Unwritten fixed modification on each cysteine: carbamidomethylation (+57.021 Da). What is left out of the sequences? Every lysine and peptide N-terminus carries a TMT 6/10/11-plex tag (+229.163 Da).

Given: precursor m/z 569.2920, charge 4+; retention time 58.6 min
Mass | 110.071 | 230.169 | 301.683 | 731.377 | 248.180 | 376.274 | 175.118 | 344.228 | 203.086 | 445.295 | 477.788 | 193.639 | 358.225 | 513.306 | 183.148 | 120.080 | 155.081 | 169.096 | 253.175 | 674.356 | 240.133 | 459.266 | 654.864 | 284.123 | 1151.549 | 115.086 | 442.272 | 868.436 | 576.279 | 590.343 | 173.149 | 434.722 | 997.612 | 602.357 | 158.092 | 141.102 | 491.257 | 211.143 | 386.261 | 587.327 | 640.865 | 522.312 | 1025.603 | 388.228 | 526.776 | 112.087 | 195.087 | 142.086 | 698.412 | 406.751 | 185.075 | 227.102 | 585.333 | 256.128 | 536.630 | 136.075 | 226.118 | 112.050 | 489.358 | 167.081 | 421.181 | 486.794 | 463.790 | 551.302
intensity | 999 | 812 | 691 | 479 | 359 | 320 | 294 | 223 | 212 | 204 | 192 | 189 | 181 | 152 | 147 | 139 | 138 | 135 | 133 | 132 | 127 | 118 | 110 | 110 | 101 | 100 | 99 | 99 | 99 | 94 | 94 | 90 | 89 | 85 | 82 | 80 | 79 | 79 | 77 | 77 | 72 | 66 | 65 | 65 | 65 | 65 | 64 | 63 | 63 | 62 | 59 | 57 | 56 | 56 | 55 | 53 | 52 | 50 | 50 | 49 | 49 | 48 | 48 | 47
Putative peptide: RFS(ph)LPAAAPGEHGSQAAAAR
Est. probability: 0.90
Mods: phosphorylation on S3
Calculated mass: 2273.1269 Da
Intensity explained: 71%
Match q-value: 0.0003
Protein match: E3 ubiquitin-protein ligase TRIM7 (TRIM7, Q9C029)
Position in protein: 105-124
Protein's organism: Homo sapiens
Observed mass: 2273.139 Da
Ions assigned: 110.071 immonium H; 112.087 immonium R-NH3; 120.080 immonium F; 141.102 int PA-CO; 155.081 int PG; 158.092 y1-NH3; 169.096 int PA; 175.118 y1; 183.148 int LP-CO; 193.639 b1^2; 195.087 int HG; 211.143 int LP; 226.118 int APG; 230.169 tag ion; 240.133 int PAA; 284.123 int PGE; 301.683 b3-H3PO4^2; 358.225 b4-H3PO4^2; 388.228 y4; 406.751 b5-H3PO4^2; 421.181 int PGEH; 434.722 y9^2; 442.272 b6-H3PO4^2; 459.266 y5; 477.788 b7-H3PO4^2; 491.257 b6^2; 513.306 b8-H3PO4^2; 526.776 b7^2; 576.279 y12^2; 587.327 y6; 590.343 b10-H3PO4^2; 602.357 b3-H3PO4; 654.864 b11-H3PO4^2; 674.356 y7; 731.377 y8; 868.436 y9; 1025.603 b8-H3PO4; 1151.549 y12

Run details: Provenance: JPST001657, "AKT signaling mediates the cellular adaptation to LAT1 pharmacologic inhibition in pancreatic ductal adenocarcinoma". Species of origin: Homo sapiens. The proteins were cleaved with trypsin. Spectrometer: Q Exactive.